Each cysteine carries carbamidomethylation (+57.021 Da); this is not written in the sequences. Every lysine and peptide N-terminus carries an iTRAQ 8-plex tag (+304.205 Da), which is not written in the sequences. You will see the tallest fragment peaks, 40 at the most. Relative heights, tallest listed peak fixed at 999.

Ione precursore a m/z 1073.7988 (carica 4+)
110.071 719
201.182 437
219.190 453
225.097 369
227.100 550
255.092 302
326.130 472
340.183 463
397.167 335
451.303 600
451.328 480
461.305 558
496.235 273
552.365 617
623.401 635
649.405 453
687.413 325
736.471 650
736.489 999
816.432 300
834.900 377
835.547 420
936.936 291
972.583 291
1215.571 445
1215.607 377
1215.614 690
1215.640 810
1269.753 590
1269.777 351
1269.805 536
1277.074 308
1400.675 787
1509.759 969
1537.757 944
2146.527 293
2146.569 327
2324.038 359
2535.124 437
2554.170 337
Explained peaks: 552.365 -> y_2 +TK; 623.401 -> y_3 +A; 736.489 -> y_4 +L; 835.547 -> y_5 +V; 1269.777 -> y_9; 461.305 -> b_1 +R; 687.413 -> b_3 +PE; 816.432 -> b_4 +E; 1215.614 -> b_9; 1400.675 -> b_11 +QG; 1537.757 -> b_12 +H; 834.900 -> b_13^2 +M; 936.936 -> b_15^2 +FG; 1277.074 -> b_21^2; 2535.124 -> b_21-18; 1509.759 -> a_12; 2146.569 -> parent^2; 340.183 -> int PEL; 110.071 -> Imm-H
Candidates:
- RPEEVGAGDQGHMFGYATDETPELMPLSHVLATK	90%
Calculated mass: 4291.1503 Da
Mass error: +3.7 ppm
Bonds covered: 14 of 33
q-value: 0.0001
Measured neutral mass: 4291.166 Da
Residues the ladder does not order: P2-E3, V5-D9, Q10-G11, F14-G15, Y16-T21, P22-M25, P26-H29, T33-K34

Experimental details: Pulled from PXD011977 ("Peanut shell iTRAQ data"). Organism of origin: Arachis hypogaea. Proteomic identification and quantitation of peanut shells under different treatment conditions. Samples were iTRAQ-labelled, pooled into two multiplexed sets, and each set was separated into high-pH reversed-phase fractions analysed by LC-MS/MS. Sample conditions: run type: fraction series; material: shell; extract: high-pH reversed-phase peptide fraction; itraq channels: mixed treatment conditions. The protein sample was treated with trypsin for digestion. Instrument | TripleTOF 5600.